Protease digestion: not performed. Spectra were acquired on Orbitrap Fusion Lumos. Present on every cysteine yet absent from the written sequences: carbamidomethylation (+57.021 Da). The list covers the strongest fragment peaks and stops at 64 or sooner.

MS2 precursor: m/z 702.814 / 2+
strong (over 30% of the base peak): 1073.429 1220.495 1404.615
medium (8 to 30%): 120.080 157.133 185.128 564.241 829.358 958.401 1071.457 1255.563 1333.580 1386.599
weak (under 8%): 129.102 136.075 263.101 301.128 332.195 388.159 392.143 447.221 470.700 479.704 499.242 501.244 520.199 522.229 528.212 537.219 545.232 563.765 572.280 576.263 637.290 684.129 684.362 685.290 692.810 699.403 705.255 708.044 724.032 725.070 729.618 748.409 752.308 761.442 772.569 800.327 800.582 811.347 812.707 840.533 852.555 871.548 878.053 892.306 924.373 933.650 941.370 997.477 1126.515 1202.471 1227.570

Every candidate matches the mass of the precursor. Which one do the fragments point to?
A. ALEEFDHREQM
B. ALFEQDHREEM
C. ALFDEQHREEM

C fits best. Number of matched b and y ions: 4 for A, 12 for B and 17 for C.

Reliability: high
Peaks accounted for: 564.241 y4, 829.358 y6 +QH, 958.401 y7 +E, 479.704 y7++, 1073.429 y8 +D, 537.219 y8++, 1220.495 y9 +F, 1333.580 y10 +L, 185.128 b2 +AL, 332.195 b3 +F, 447.221 b4 +D, 576.263 b5 +E, 997.477 b8 +QHR, 499.242 b8++, 1126.515 b9 +E, 563.765 b9++, 1255.563 b10 +E, 811.347 y6-H2O, 941.370 y7-NH3, 470.700 y7-H2O++, 528.212 y8-H2O++, 157.133 a2, 1227.570 a10, 1404.615 p, 263.101 int(FD), 392.143 int(FDE), 520.199 int(FDEQ), 120.080 immonium F